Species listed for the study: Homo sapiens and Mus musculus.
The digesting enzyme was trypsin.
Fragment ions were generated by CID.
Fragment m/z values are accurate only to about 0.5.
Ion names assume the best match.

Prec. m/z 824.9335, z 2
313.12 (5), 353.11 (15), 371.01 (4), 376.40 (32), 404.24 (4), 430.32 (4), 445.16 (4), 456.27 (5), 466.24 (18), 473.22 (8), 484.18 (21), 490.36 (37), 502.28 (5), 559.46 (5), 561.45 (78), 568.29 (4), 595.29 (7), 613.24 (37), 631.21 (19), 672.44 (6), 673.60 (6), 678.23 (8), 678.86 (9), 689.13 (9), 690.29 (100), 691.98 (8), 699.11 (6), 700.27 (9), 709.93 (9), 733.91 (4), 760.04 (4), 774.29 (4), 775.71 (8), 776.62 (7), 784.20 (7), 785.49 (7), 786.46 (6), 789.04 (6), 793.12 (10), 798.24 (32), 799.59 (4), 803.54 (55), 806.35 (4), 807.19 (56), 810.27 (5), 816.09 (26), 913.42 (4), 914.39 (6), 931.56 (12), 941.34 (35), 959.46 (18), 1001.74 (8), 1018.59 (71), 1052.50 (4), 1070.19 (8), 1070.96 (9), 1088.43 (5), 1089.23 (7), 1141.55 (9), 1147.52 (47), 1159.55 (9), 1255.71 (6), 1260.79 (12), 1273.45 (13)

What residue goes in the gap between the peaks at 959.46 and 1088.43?
Peak-to-peak difference 128.97; matches glutamate (E), residue mass 129.04.

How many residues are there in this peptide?
Number of residues: 13.

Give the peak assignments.
y1 376.40, y2 490.36, y3 561.45, y4 690.29, y5 803.54, y6 931.56, y6++ 466.24, y7 1018.59, y8 1147.52, y9 1260.79, y11++ 709.93, b5 502.28, b9 959.46, b10 1088.43, b11 1159.55, b12 1273.45, y2-NH3 473.22, y5-H2O 785.49, y6-H2O 913.42, b5-H2O 484.18, b6-H2O 613.24, b7-H2O 700.27, b9-H2O 941.34, b11-H2O 1141.55, b12-H2O 1255.71, b6 or y9++ 631.21, precursor-H2O++ 816.09

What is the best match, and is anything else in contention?
ETGTLESQLEANK[TMT6plex], firm